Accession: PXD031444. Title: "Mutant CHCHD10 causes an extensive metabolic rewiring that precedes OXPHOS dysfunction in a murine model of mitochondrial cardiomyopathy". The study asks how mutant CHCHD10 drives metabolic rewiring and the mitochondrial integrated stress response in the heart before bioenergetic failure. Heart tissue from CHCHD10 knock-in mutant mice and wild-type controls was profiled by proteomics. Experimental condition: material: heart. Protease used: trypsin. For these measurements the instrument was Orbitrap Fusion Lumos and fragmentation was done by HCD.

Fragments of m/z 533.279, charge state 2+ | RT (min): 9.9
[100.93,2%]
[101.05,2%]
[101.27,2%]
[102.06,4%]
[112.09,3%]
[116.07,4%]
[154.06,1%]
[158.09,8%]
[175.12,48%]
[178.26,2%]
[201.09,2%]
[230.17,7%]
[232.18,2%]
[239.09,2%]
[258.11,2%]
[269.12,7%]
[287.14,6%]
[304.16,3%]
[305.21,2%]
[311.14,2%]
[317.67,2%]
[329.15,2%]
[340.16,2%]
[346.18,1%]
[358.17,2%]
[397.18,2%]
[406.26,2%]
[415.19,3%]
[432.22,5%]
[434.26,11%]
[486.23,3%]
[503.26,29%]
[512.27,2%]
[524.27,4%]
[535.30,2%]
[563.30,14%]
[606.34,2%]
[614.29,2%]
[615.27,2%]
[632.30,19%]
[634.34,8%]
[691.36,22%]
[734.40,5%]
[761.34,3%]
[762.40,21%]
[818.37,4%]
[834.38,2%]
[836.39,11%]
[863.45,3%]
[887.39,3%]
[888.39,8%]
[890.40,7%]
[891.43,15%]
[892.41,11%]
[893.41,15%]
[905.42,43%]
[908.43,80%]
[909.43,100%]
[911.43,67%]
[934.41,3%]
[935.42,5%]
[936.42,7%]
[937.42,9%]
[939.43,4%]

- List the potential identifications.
  [TMTpro]-EEAGAER
Confidence in the match: 99%

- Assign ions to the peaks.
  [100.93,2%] [?]
[101.05,2%] [?]
[101.27,2%] [?]
[102.06,4%] [imm E]
[112.09,3%] [imm R-NH3]
[116.07,4%] [?]
[154.06,1%] [?]
[158.09,8%] [y1-NH3]
[175.12,48%] [y1]
[178.26,2%] [?]
[201.09,2%] [?]
[230.17,7%] [?]
[232.18,2%] [?]
[239.09,2%] [?]
[258.11,2%] [internal EAG]
[269.12,7%] [?]
[287.14,6%] [y2-NH3]
[304.16,3%] [y2]
[305.21,2%] [cleaved tag]
[311.14,2%] [?]
[317.67,2%] [?]
[329.15,2%] [internal EAGA]
[340.16,2%] [?]
[346.18,1%] [?]
[358.17,2%] [y3-NH3]
[397.18,2%] [?]
[406.26,2%] [a1]
[415.19,3%] [y4-NH3]
[432.22,5%] [y4]
[434.26,11%] [b1]
[486.23,3%] [y5-NH3]
[503.26,29%] [y5]
[512.27,2%] [?]
[524.27,4%] [prec-H2O++]
[535.30,2%] [a2]
[563.30,14%] [b2]
[606.34,2%] [a3]
[614.29,2%] [y6-H2O]
[615.27,2%] [y6-NH3]
[632.30,19%] [y6]
[634.34,8%] [b3]
[691.36,22%] [b4]
[734.40,5%] [a5]
[761.34,3%] [?]
[762.40,21%] [b5]
[818.37,4%] [?]
[834.38,2%] [?]
[836.39,11%] [?]
[863.45,3%] [?]
[887.39,3%] [?]
[888.39,8%] [?]
[890.40,7%] [?]
[891.43,15%] [?]
[892.41,11%] [?]
[893.41,15%] [?]
[905.42,43%] [?]
[908.43,80%] [?]
[909.43,100%] [?]
[911.43,67%] [?]
[934.41,3%] [?]
[935.42,5%] [?]
[936.42,7%] [?]
[937.42,9%] [?]
[939.43,4%] [?]

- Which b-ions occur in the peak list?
  b1, b2, b3, b4 and b5.

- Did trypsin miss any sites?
  It has none.

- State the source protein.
  Protein unc-45 homolog B (Unc45b, Q8CGY6), residues 168 to 174.

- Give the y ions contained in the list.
  y1, y2, y4, y5 and y6.